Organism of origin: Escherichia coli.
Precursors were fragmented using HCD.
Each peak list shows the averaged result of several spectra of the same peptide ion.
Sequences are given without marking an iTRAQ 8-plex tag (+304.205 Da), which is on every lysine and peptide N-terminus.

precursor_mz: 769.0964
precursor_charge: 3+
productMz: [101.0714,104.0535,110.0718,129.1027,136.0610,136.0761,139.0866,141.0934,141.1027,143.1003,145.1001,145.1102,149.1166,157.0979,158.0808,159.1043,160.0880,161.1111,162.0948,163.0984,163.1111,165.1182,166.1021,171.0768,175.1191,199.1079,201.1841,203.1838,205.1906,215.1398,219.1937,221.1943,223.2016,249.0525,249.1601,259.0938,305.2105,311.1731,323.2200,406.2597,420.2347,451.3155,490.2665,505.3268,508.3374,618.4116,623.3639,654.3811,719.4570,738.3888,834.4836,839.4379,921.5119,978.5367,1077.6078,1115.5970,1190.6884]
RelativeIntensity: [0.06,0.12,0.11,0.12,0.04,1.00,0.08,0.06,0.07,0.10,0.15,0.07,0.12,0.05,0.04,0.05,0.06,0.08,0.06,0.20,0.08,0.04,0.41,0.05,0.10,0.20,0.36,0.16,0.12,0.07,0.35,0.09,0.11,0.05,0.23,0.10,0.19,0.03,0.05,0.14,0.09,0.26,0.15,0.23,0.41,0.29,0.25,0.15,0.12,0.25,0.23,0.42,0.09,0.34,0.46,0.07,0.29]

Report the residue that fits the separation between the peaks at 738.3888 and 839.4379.
The observed gap, 101.0491, agrees with the residue mass of threonine (T), 101.0477.

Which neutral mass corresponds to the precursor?
The calculation (m/z − 1.00728) × 3 returns 2304.267 Da.

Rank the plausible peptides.
TVLTN[+0.9840]SGVLYITDDGK (prob. 0.99)

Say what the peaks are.
int GV-CO (129.1027) | Imm-Y (136.0761) | int GV (157.0979) | int LT (215.1398) | intact tag (305.2105) | b_1 (406.2597) | y_1 (451.3155) | b_2 (505.3268) | y_2 (508.3374) | b_3 (618.4116) | y_3 (623.3639) | b_4 (719.4570) | y_4 (738.3888) | b_5 (834.4836) | y_5 (839.4379) | b_6 (921.5119) | b_7 (978.5367) | b_8 (1077.6078) | b_9 (1190.6884)

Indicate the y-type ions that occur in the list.
y1, y2, y3, y4 and y5.

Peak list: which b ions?
b1, b2, b3, b4, b5, b6, b7, b8 and b9.